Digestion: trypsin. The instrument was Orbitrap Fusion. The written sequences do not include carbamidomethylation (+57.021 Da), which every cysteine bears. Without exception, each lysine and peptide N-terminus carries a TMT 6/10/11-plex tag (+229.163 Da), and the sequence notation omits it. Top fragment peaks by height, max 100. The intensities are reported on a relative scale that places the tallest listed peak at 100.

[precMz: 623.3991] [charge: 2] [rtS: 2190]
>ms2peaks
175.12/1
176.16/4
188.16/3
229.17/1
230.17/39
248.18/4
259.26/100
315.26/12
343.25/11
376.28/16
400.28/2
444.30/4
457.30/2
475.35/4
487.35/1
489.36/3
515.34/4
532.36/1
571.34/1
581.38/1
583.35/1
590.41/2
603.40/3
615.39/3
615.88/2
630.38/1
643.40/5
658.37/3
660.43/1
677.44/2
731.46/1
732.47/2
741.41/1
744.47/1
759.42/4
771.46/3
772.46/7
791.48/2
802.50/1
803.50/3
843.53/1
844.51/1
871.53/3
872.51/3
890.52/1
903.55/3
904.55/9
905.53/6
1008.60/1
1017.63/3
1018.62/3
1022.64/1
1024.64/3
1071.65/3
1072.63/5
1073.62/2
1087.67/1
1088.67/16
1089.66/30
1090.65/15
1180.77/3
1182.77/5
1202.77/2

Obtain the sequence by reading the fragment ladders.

The precursor, m/z 623.3991 with charge state 2+, has neutral mass 1244.784 Da.

y series (read from the C-terminus; start 19.018, water plus a proton):
y1 376.28: +357.26 = K(+229.16)
y2 475.35: +99.07 = V
y3 603.40: +128.05 = Q
y4 731.46: +128.06 = Q
y5 802.50: +71.04 = A
y6 903.55: +101.05 = T
Remainder from the last y ion to MH+: 342.24 = L/I with the terminal +229.16

b series, N-terminal residue first, counted from a proton (1.007):
b1 343.25: +342.24 = L/I with the terminal +229.16
b2 444.30: +101.05 = T
b3 515.34: +71.04 = A
b4 643.40: +128.06 = Q
b5 771.46: +128.06 = Q
Subtract the last b ion from the whole peptide (MH+, less water): 456.32 = possibly K(+229.16) + V (order not shown)

Record: peptide ITAQQVK, matched; mass 1244.786 Da, calculated. Note that the steps do not separate L from I.

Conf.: 99%
Ion assignments: 230.17 (tag ion) | 315.26 (a1) | 343.25 (b1) | 376.28 (y1) | 444.30 (b2) | 475.35 (y2) | 487.35 (a3) | 515.34 (b3) | 603.40 (y3) | 643.40 (b4) | 731.46 (y4) | 771.46 (b5) | 802.50 (y5) | 903.55 (y6)